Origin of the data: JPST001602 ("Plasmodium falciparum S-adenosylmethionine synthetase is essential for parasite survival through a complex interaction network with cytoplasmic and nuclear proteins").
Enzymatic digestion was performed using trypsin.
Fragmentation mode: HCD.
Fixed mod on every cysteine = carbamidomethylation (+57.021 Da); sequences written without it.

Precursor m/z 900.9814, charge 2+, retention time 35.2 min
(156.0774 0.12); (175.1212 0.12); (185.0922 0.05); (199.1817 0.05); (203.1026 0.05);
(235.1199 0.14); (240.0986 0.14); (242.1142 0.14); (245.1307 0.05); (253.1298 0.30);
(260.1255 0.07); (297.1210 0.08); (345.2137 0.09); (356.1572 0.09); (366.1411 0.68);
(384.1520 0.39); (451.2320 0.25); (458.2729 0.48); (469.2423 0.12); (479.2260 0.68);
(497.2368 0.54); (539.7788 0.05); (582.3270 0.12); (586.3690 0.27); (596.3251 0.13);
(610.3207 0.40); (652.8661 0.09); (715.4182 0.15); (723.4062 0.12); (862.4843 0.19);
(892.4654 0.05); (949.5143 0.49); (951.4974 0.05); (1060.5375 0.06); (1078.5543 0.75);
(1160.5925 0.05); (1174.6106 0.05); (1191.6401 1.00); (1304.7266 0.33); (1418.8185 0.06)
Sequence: (pyro)-QQGSLIIESFEKPSVR 99%
Mods: cyclisation to pyroglutamate on the N-terminus | Chemical formula: C80H129N21O26 | Monoisotopic mass: 1799.9418 Da | Precursor error: +3.6 ppm | Explained intensity: 84% | Bond coverage: 12 of 15 | Residues whose order the peaks leave open: Q1-Q2, P13-V15
Fragment ions:
y1+	175.12
int. PS	185.09
b2+	240.10
b3+	297.12
a4+	356.16
b4-H2O+	366.14
b4+	384.15
y4+	458.27
a5+	469.24
b5-H2O+	479.23
b5+	497.24
y9++	539.78
a6+	582.33
y5+	586.37
y10++	596.33
b6+	610.32
y11++	652.87
y6+	715.42
b7+	723.41
y7+	862.48
parent-NH3++	892.47
y8+	949.51
y9-H2O+	1060.54
y9+	1078.55
y10-NH3+	1174.61
y10+	1191.64
y11+	1304.73